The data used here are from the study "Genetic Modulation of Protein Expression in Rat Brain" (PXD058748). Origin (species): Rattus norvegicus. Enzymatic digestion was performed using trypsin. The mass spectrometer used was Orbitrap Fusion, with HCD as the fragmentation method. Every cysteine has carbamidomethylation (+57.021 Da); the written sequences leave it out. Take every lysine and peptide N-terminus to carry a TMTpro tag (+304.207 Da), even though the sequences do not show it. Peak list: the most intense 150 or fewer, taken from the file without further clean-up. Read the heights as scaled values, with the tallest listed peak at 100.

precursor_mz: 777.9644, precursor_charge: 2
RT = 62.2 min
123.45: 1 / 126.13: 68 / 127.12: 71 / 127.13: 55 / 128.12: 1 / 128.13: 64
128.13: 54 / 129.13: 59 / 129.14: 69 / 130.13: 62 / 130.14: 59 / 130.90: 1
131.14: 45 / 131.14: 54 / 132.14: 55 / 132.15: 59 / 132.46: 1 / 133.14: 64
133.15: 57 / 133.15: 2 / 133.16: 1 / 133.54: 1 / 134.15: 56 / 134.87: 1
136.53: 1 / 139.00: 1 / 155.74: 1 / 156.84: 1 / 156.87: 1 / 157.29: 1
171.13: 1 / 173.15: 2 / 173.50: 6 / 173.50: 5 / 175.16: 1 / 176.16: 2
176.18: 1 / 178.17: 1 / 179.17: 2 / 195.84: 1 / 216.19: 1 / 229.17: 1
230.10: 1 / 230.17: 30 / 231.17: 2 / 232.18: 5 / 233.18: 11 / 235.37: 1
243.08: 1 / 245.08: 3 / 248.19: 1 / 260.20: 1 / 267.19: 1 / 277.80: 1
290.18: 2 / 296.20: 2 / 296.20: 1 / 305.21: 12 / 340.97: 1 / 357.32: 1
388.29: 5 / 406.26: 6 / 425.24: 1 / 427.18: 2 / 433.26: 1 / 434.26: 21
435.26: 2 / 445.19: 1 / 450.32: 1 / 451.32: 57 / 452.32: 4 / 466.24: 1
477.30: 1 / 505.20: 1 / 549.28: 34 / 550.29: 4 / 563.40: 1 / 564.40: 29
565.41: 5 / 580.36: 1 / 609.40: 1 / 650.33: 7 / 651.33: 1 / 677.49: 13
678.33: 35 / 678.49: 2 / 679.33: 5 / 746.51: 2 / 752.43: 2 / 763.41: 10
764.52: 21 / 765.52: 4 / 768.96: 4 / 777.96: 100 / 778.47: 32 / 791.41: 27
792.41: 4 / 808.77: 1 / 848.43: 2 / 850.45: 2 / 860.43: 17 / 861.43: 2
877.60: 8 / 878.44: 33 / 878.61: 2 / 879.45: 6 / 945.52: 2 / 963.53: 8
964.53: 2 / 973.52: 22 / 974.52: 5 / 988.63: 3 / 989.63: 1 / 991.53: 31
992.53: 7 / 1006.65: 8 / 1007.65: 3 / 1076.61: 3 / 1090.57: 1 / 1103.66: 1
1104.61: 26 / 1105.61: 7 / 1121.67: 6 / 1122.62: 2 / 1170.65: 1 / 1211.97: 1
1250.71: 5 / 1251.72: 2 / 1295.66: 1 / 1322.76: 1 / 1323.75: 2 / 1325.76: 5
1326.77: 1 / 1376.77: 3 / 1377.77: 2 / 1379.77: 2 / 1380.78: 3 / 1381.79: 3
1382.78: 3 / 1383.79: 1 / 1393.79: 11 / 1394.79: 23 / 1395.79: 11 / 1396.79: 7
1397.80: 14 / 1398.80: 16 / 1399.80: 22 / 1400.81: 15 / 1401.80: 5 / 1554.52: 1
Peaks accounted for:
| m/z | ion |
|---|---|
| 451.32 | y1+ +K |
| 564.40 | y2+ +I |
| 677.49 | y3+ +L |
| 764.52 | y4+ +S |
| 877.60 | y5+ +L |
| 1006.65 | y6+ +E |
| 1121.67 | y7+ +D |
| 434.26 | b1+ +E |
| 549.28 | b2+ +D |
| 678.33 | b3+ +E |
| 791.41 | b4+ +L |
| 878.44 | b5+ +S |
| 991.53 | b6+ +L |
| 1104.61 | b7+ +I |
| 746.51 | y4-H2O+ |
| 988.63 | y6-H2O+ |
| 1103.66 | y7-H2O+ |
| 860.43 | b5-H2O+ |
| 973.52 | b6-H2O+ |
| 406.26 | a1+ |
| 650.33 | a3+ |
| 763.41 | a4+ |
| 850.45 | a5+ |
| 963.53 | a6+ |
| 1076.61 | a7+ |
| 768.96 | prec-H2O++ |
| 777.96 | prec++ |
| 245.08 | internal DE |
| 445.19 | internal DELS |
| 305.21 | whole tag |
| 126.13 | reporter ion |
| 127.12 | reporter ion |
| 127.13 | reporter ion |
| 128.12 | reporter ion |
| 128.13 | reporter ion |
| 128.13 | reporter ion |
| 129.13 | reporter ion |
| 129.14 | reporter ion |
| 130.13 | reporter ion |
| 130.14 | reporter ion |
| 131.14 | reporter ion |
| 131.14 | reporter ion |
| 132.14 | reporter ion |
| 132.15 | reporter ion |
| 133.14 | reporter ion |
| 133.15 | reporter ion |
| 133.15 | reporter ion |
| 133.16 | reporter ion |
| 134.15 | reporter ion |
| 435.26 | b1+ M+1 |
| 452.32 | y1+ M+1 |
| 550.29 | b2+ M+1 |
| 565.41 | y2+ M+1 |
| 651.33 | a3+ M+1 |
| 678.49 | y3+ M+1 |
| 679.33 | b3+ M+1 |
| 765.52 | y4+ M+1 |
| 778.47 | prec++ M+1 |
| 792.41 | b4+ M+1 |
| 861.43 | b5-H2O+ M+1 |
| 878.61 | y5+ M+1 |
| 879.45 | b5+ M+1 |
| 964.53 | a6+ M+1 |
| 974.52 | b6-H2O+ M+1 |
| 989.63 | y6-H2O+ M+1 |
| 992.53 | b6+ M+1 |
| 1007.65 | y6+ M+1 |
| 1105.61 | b7+ M+1 |
Peptide call: EDELSLIK
How sure: 99%
Bond coverage: 7 of 7
Measured neutral mass: 1553.914 Da
Order not shown by the fragments: none